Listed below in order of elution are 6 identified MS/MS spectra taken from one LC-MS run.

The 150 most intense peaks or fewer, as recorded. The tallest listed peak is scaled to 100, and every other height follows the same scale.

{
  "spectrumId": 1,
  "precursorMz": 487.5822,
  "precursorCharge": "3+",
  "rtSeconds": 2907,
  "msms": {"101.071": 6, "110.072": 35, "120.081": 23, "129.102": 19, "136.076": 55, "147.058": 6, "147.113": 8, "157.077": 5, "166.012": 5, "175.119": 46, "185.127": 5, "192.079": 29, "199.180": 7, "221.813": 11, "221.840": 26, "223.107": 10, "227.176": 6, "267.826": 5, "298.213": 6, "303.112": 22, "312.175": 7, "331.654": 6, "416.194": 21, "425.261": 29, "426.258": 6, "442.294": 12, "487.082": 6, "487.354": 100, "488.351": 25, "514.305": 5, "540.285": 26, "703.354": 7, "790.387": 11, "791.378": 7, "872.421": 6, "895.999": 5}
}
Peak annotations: 175.119 = y1 | 312.175 = y2 | 425.261 = y3 | 540.285 = y4 | 703.354 = y5 | 790.387 = y6 | 303.112 = b2 | 416.194 = b3 | 147.058 = a1 | 185.127 = int. LA | 199.180 = int. LL-CO | 227.176 = int. LL | 298.213 = int. LLA | 101.071 = immonium Q | 110.072 = immonium H | 136.076 = immonium Y
Call: (carb)-MQLLAASYDLHR
Confidence: almost certain, 99%
Chemical formula: C63H101N19O19S | Protein's organism: Homo sapiens

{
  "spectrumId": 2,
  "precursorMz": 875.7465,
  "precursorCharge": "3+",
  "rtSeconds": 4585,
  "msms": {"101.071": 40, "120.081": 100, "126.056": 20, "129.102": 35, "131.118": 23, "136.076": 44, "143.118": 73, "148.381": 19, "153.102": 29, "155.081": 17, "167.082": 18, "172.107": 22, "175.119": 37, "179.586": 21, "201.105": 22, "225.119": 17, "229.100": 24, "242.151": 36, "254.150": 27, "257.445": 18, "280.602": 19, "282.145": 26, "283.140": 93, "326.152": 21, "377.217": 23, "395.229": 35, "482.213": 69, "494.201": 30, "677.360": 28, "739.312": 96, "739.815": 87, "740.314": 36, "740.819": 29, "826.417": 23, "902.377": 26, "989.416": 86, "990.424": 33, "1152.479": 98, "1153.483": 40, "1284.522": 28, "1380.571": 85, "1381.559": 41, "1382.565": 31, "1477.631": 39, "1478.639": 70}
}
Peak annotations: 175.119 = y1 | 482.213 = y3 | 902.377 = y7 | 989.416 = y8 | 1152.479 = y9 | 1380.571 = y11 | 1477.631 = y12 | 739.312 = y12^2+ | 242.151 = b2 | 225.119 = b2-NH3 | 155.081 = int. PG | 201.105 = int. PM-CO | 229.100 = int. PM | 282.145 = int. PPS | 283.140 = int. PGQ | 326.152 = int. PPM | 395.229 = int. PPSL | 101.071 = immonium Q | 120.081 = immonium F | 136.076 = immonium Y | 739.815 = y12^2+ 13C | 740.314 = y12^2+ 13C2 | 740.819 = y12^2+ 13C3 | 990.424 = y8 13C | 1153.483 = y9 13C | 1478.639 = y12 13C
Call: LQTQPPSLPGQPPMYSGTFDC(cam)FR picked at isotope +1
Confidence: highly likely, 85%
Chemical formula: C117H174N30O35S2 | Protein's organism: Homo sapiens

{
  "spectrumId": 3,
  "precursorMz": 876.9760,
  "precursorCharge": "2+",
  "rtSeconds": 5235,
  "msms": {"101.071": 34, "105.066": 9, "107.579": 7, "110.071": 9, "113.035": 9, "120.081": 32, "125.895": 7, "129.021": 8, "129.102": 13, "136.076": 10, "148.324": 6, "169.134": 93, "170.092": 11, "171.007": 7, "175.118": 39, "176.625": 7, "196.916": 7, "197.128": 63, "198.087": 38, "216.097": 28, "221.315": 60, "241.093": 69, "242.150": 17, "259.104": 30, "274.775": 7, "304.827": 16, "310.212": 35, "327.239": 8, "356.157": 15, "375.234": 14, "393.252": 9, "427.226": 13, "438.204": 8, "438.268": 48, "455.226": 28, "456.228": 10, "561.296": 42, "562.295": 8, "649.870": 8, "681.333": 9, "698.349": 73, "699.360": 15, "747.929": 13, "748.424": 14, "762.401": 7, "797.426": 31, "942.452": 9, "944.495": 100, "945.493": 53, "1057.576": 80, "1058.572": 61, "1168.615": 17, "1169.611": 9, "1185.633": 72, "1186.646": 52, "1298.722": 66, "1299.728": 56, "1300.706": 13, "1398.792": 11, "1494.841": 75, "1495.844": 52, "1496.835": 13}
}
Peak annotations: 175.118 = y1 | 375.234 = y3 | 561.296 = y5 | 698.349 = y6 | 797.426 = y7 | 944.495 = y8 | 1057.576 = y9 | 1185.633 = y10 | 1298.722 = y11 | 649.870 = y11^2+ | 1494.841 = y13 | 747.929 = y13^2+ | 259.104 = b2 | 356.157 = b3 | 455.226 = b4 | 681.333 = y6-NH3 | 1168.615 = y10-NH3 | 241.093 = b2-H2O | 438.204 = b4-NH3 | 169.134 = int. PV-CO | 197.128 = int. PV | 242.150 = int. LQ | 310.212 = int. PVL | 438.268 = int. QPVL | 101.071 = immonium Q | 110.071 = immonium H | 120.081 = immonium F | 456.228 = b4 13C | 562.295 = y5 13C | 748.424 = y13^2+ 13C | 945.493 = y8 13C | 1058.572 = y9 13C | 1169.611 = y10-NH3 13C | 1186.646 = y10 13C | 1299.728 = y11 13C | 1495.844 = y13 13C | 1496.835 = y13 13C2
Call: (carb)-SQPVLQIFVHGESLR
Confidence: almost certain, 99%
Chemical formula: C78H125N23O23 | Protein's organism: Homo sapiens

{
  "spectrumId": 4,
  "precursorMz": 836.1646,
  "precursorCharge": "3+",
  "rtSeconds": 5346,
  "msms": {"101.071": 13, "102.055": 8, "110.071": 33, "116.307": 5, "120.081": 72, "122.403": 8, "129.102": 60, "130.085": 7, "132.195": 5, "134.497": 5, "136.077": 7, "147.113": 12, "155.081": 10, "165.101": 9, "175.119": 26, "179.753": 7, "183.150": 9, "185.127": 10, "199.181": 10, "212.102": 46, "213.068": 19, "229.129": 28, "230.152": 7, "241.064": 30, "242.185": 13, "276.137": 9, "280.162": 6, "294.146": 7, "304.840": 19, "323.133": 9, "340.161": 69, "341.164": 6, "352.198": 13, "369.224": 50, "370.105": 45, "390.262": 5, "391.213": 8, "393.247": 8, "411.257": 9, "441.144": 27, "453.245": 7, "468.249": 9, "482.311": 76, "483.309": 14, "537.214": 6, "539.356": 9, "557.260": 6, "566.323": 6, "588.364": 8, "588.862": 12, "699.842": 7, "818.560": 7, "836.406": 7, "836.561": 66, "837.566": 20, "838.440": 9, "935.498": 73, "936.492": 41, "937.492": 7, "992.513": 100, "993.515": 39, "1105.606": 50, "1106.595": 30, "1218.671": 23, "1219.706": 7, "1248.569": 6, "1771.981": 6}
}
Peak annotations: 175.119 = y1 | 369.224 = y3 | 482.311 = y4 | 391.213 = y7^2+ | 838.440 = y8 | 935.498 = y9 | 468.249 = y9^2+ | 992.513 = y10 | 1105.606 = y11 | 1218.671 = y12 | 185.127 = b2 | 588.364 = b11^2+ | 352.198 = y3-NH3 | 818.560 = b8-H2O | 212.102 = int. GPG | 340.161 = int. PNQ | 411.257 = int. PLSI | 453.245 = int. IPNQ | 101.071 = immonium Q | 341.164 = int. PNQ 13C | 588.862 = b11^2+ 13C | 993.515 = y10 13C
Call: ALLKPLSIPNQLLLGPGPSN(deam)LPPR
Confidence: highly likely, 90%
Chemical formula: C116H196N30O31 | Protein's organism: Homo sapiens

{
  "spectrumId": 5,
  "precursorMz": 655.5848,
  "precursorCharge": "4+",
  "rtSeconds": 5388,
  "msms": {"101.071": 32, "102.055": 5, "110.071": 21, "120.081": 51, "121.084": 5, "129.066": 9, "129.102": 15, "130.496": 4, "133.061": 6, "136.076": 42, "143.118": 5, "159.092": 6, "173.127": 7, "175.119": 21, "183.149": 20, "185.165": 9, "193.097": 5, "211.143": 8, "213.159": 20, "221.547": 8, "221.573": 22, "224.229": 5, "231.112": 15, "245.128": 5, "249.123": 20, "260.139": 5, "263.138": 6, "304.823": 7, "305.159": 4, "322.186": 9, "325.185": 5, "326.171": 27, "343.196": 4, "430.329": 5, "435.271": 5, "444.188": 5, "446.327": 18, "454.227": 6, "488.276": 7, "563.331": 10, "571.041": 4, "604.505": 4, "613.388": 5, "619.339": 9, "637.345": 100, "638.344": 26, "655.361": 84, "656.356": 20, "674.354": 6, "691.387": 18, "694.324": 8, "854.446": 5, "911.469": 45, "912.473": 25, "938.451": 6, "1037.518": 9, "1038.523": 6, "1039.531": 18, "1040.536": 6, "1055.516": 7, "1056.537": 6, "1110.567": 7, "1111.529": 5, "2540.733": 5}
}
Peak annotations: 175.119 = y1 | 322.186 = y2 | 435.271 = y3 | 563.331 = y4 | 691.387 = y5 | 854.446 = y6 | 911.469 = y7 | 1039.531 = y8 | 1110.567 = y9 | 1055.516 = b9 | 674.354 = y5-NH3 | 444.188 = b4-H2O | 694.324 = b6-H2O | 938.451 = b8-H2O | 1037.518 = b9-H2O | 102.055 = a1 | 249.123 = a2 | 183.149 = int. PL-CO | 211.143 = int. PL | 245.128 = int. PF | 326.171 = int. PLD | 454.227 = int. PLDQ | 101.071 = immonium Q | 110.071 = immonium H | 120.081 = immonium F | 136.076 = immonium Y | 121.084 = immonium F 13C | 912.473 = y7 13C | 1038.523 = b9-H2O 13C | 1040.536 = y8 13C
Call: EFANIHPFVPLDQAQGYQQLFR picked at isotope +1
Confidence: highly likely, 90%
Chemical formula: C122H176N32O33 | Protein's organism: Homo sapiens

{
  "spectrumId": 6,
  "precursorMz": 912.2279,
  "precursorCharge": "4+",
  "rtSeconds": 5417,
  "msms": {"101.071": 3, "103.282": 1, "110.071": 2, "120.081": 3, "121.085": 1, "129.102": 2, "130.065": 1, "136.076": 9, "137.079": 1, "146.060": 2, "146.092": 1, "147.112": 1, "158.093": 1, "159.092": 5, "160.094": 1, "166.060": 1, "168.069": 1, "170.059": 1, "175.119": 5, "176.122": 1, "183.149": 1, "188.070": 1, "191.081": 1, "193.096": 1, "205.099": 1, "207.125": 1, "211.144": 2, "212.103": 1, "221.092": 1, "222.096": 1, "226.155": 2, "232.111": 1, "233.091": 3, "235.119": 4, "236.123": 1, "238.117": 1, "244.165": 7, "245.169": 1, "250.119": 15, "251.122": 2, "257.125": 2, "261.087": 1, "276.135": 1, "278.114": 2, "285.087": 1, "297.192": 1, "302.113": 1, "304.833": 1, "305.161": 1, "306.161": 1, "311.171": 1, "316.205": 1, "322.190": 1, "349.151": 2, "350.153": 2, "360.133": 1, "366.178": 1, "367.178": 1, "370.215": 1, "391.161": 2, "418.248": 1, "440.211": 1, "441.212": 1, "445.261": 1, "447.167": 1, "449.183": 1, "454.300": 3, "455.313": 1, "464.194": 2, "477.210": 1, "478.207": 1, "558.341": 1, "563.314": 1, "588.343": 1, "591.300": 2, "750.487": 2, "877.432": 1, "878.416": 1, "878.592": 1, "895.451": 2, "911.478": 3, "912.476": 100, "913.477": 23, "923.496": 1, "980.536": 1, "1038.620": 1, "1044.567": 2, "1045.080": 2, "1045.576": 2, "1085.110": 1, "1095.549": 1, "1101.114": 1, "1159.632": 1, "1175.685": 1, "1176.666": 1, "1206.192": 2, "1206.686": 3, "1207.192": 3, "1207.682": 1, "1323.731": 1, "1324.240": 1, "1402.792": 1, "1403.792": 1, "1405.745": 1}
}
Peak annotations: 147.112 = y1 | 244.165 = y2 | 454.300 = y4 | 750.487 = y7 | 878.592 = y8 | 1038.620 = y9 | 1175.685 = y10 | 588.343 = y10^2+ | 1402.792 = y13 | 1044.567 = y19^2+ | 1101.114 = y20^2+ | 1206.192 = y22^2+ | 278.114 = b2 | 464.194 = b3 | 129.102 = y1-H2O | 226.155 = y2-H2O | 261.087 = b2-NH3 | 447.167 = b3-NH3 | 250.119 = a2 | 183.149 = int. PL-CO | 207.125 = int. PH-CO | 211.144 = int. PL | 212.103 = int. PN | 235.119 = int. PH | 276.135 = int. FQ | 297.192 = int. KPA | 302.113 = int. WD | 311.171 = int. PNV | 350.153 = int. YW | 391.161 = int. DFQ | 440.211 = int. PNVE | 449.183 = int. WDF | 558.341 = int. PHPLL | 101.071 = immonium Q | 110.071 = immonium H | 120.081 = immonium F | 136.076 = immonium Y | 159.092 = immonium W | 121.085 = immonium F 13C | 137.079 = immonium Y 13C | 160.094 = immonium W 13C | 236.123 = int. PH 13C | 245.169 = y2 13C | 251.122 = a2 13C | 1206.686 = y22^2+ 13C | 1207.192 = y22^2+ 13C2 | 1403.792 = y13 13C
Call: NYWDFQFPHPLLPNVEFVGGLHC(cam)KPAKPLPK
Confidence: highly likely, 90%
Chemical formula: C175H253N43O41S | Protein's organism: Homo sapiens

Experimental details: The sample originates from Homo sapiens. The sample: material: liver tissue; method: LC-MS/MS, Q Exactive HF. Proteins were proteolysed with trypsin. Fragmentation = HCD.